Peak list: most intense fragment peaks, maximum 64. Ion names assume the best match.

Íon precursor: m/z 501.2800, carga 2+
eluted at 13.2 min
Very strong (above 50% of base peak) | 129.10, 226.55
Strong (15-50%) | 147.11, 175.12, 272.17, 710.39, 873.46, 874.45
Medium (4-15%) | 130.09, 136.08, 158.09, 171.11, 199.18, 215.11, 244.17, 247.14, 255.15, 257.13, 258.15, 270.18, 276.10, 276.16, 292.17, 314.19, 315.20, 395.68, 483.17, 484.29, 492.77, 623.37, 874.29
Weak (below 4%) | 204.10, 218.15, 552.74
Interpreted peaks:
y1: 175.12
y2: 272.17
y5: 623.37
y6: 710.39
y7: 873.46
b2: 292.17
y1-NH3: 158.09
y2-NH3: 255.15
prec-NH3++: 492.77
immonium Y: 136.08
Possible peptides:
- KYSTIHPR - 0.99
PTMs: none; Calculated monoisotopic mass: 1000.5454 Da; Error: +0.0 ppm; Explained intensity: 35%; Bonds covered: 5 of 7; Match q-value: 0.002; Species: Fervidobacterium pennivorans

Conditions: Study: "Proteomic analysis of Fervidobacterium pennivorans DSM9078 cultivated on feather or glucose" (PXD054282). The specimen is from Fervidobacterium pennivorans DSM 9078. Recorded for this sample: strain: DSM 9078; genome: CP003260. The digest was prepared with trypsin. Data acquired on Orbitrap Exploris 480.